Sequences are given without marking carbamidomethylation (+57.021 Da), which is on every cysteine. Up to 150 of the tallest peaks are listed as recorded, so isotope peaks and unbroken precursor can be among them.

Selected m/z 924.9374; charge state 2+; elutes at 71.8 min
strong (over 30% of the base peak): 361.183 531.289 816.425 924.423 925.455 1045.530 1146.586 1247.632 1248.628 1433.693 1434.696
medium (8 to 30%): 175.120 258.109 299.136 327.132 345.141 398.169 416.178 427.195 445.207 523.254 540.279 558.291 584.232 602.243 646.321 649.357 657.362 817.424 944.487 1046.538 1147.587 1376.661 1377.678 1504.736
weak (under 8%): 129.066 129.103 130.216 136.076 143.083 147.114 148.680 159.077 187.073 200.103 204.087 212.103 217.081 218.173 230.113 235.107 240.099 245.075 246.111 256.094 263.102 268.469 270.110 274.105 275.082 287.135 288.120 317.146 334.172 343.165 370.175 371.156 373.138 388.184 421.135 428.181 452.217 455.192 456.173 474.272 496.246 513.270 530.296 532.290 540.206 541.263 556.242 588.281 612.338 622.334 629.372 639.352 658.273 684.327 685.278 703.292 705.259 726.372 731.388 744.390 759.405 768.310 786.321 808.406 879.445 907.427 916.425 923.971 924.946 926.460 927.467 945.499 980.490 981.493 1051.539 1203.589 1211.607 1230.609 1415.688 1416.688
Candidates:
1) AGTDAGETTTQGLDGLGER | very high
Chemical formula: C73H121N23O33; Calculated mass: 1847.8497 Da; Mass error: +5.7 ppm; Explained intensity: 61%; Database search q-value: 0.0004; Protein: Fructose-bisphosphate aldolase (NEMVEDRAFT_v1g244812, A7SF13); Residues: 114-132; Protein's organism: Nematostella vectensis; Cleavage: one end was not made by the enzyme; Order not shown by the fragments: A1-G2, G17-E18
Identified fragments: y12 = 1247.632, y14 = 1433.693, y5 = 531.289, y10 = 1045.530, y8 = 816.425, y11 = 1146.586, y14 isotope = 1434.696, y3 = 361.183, y12 isotope = 1248.628, y6 = 646.321, y9 = 944.487, y11 isotope = 1147.587, b4-H2O = 327.132, b4 = 345.141, y13 = 1376.661, y1 = 175.120, b5-H2O = 398.169, y8 isotope = 817.424, b7-H2O = 584.232, b5 = 416.178, internal AGE = 258.109, y15 = 1504.736, b7 = 602.243, y10 isotope = 1046.538, y7 = 759.405, b8 = 703.292, internal GT = 159.077, a5 = 388.184, y14-NH3 = 1416.688, b8-H2O = 685.278, b3 = 230.113, b6-H2O = 455.192, b9-H2O = 786.321, b2 = 129.066, y5 isotope = 532.290, internal DA = 187.073, internal GTD = 274.105, a4 = 317.146, internal AGE-H2O = 240.099, y5-H2O = 513.270, internal TDA-H2O = 270.110, y14-H2O = 1415.688, y12-NH3 = 1230.609, internal TDA = 288.120, y2-NH3 = 287.135, internal TD = 217.081, p-NH3 2+ = 916.425, internal DAGE = 373.138, b3-H2O = 212.103, y4 = 474.272, internal GTD-H2O = 256.094, internal GLDG = 343.165

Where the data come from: The sample material stems from Nematostella vectensis. Recorded for this sample: material: whole polyps (3 females pooled); strain: North Carolina population; treatment: control (20 °C, normal conditions). Protease used: trypsin. Recorded with HCD fragmentation (instrument: Q Exactive).